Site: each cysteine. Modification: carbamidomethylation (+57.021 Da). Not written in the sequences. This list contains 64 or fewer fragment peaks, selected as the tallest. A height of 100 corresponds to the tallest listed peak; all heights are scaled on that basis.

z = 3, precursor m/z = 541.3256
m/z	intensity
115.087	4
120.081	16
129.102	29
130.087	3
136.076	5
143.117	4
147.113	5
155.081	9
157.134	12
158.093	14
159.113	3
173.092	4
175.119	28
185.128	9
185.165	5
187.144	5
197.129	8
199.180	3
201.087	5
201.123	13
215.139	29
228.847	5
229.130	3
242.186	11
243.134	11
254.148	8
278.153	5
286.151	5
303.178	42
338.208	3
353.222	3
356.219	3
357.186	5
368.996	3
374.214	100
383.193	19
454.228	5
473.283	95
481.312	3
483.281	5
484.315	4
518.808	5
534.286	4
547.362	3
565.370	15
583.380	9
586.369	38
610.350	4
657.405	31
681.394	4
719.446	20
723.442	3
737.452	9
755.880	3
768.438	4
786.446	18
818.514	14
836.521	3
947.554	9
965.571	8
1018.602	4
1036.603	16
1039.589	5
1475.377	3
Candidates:
1. ELLKVPGVEALVAGAR (near certain, 99%)
Formula: C73H128N20O21
Mass error: -0.8 ppm
Backbone bonds with an ion: 12 of 15
Protein match: NAD(P)-binding protein (dhs-12, G5EG13)
Position in protein: 22-37
Order taken from the database: E1-L2, P6-G7, G14-A15
Annotated peaks:
155.081 → int. PG
157.134 → int. AL-28
158.093 → y1-17
173.092 → int. EA-28
175.119 → y1
185.128 → int. AL
197.129 → int. VP
201.087 → int. EA
215.139 → a2
229.130 → y2-17
242.186 → int. LK
243.134 → b2
254.148 → int. VPG
286.151 → y3-17
303.178 → y3
338.208 → b3-18
356.219 → b3
357.186 → y4-17
374.214 → y4
383.193 → int. PGVE
454.228 → int. PGVEA
473.283 → y5
483.281 → b9^2+
484.315 → b4
518.808 → b10^2+
565.370 → b5-18
583.380 → b5
586.369 → y6
657.405 → y7
719.446 → b7-18
737.452 → b7
768.438 → y8-18
786.446 → y8
818.514 → b8-18
836.521 → b8
947.554 → b9-18
965.571 → b9
1018.602 → b10-18
1036.603 → b10
1039.589 → y11

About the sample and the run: Taxon: Caenorhabditis elegans. Recorded for this sample: material: whole animals, neuronal proteins labelled by TurboID; genotype: pan-neuronal pkc-1(A160E) gain of function; pan-neuronal TurboID; time: young adult; extract: streptavidin-enriched proteins, total peptides. Digestion protease: trypsin. Mass spectrometer Q Exactive HF, fragmentation HCD.